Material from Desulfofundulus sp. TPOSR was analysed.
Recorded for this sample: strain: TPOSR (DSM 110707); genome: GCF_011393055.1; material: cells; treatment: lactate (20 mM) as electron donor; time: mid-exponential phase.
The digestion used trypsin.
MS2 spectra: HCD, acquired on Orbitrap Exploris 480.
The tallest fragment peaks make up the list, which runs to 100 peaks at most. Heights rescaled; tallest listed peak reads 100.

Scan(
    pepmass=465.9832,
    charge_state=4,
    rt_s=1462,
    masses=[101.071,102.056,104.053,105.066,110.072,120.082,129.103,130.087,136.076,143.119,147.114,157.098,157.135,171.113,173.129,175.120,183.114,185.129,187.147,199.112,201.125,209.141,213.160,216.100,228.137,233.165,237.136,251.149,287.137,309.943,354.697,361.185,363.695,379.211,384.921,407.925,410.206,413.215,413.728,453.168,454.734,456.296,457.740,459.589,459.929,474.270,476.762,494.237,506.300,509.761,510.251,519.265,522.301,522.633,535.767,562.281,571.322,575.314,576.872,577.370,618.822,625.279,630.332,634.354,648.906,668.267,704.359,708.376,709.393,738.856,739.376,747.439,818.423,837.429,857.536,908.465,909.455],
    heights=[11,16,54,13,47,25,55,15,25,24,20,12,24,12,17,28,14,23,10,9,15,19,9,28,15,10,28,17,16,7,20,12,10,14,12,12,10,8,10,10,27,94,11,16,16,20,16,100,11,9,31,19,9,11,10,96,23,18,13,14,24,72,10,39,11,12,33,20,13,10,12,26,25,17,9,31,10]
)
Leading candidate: HVAADMLSQAEHDPLAR
Probability correct: 0.99
Not ruled out: -
Modifications: none
Formula: C78H125N25O26S
Calculated mass: 1859.8948 Da
Matched intensity: 58%
Bonds covered: 11 of 16
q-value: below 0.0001
Source protein: Histidinol dehydrogenase (hisD, A0A1M6IUS5)
Residues: 248-264
Order not shown by the fragments: H1-V2, S8-Q9, P14-A16
Peak identities: y1 (175.120); y4 (456.296); y5 (571.322); y6 (708.376); y6^2 (354.697); y7 (837.429); y8 (908.465); y8^2 (454.734); y10^2 (562.281); y11^2 (618.822); b2 (237.136); b4 (379.211); b5 (494.237); b6 (625.279); y7-H2O^2 (410.206); y9-H2O^2 (509.761); y9-NH3^2 (510.251); a2 (209.141); int. VA-CO (143.119); int. LA-CO (157.135); int. VA (171.113); int. LS-CO (173.129); int. LS-H2O (183.114); int. LA (185.129); int. LS (201.125); int. SQ (216.100); int. SQA (287.137); imm. Q (101.071); imm. E (102.056); imm. M (104.053); imm. H (110.072)